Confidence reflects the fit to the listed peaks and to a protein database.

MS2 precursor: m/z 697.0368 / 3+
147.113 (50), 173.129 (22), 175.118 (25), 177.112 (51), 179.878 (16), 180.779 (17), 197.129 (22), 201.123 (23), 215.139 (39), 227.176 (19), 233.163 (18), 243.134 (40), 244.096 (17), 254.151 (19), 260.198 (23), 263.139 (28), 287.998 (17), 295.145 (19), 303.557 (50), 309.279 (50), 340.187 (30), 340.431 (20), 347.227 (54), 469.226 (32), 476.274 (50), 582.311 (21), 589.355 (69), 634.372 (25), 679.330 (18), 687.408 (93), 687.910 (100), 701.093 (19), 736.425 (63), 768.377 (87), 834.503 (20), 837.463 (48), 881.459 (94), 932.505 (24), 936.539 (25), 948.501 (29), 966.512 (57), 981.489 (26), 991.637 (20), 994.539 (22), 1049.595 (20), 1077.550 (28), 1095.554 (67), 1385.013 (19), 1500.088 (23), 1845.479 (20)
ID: APLEELDLLEETFLESLK
Reliability: high
Mods: none | Formula: C95H153N19O33 | Calculated monoisotopic mass: 2088.0878 Da | Intensity explained: 54% | Bond coverage: 11 of 17 | Protein match: Transmembrane and coiled-coil domains 4 (TMCO4, A0A3Q1MT57) | Observed mass: 2088.089 Da
Marked peaks: [(147.11, "y1"), (173.13, "int SL-CO"), (201.12, "int SL"), (215.14, "int LE-CO"), (227.18, "int LL"), (243.13, "int LE"), (260.20, "y2"), (340.19, "int PLE"), (347.23, "y3"), (469.23, "int PLEE"), (476.27, "y4"), (582.31, "int PLEEL"), (589.36, "y5"), (736.43, "y6"), (768.38, "b7"), (837.46, "y7"), (881.46, "b8"), (948.50, "y8-H2O"), (966.51, "y8"), (994.54, "b9"), (1077.55, "y9-H2O"), (1095.55, "y9")]

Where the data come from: In terms of species, the sample is from Bos taurus. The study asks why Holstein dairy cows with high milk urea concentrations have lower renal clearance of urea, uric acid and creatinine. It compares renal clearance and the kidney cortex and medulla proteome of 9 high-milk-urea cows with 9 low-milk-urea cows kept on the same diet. Sample conditions: strain: German Holstein; material: kidney cortex and medulla; medium: total mixed ration, 15% crude protein. Digestion protease: trypsin. Instrument used: Q Exactive HF.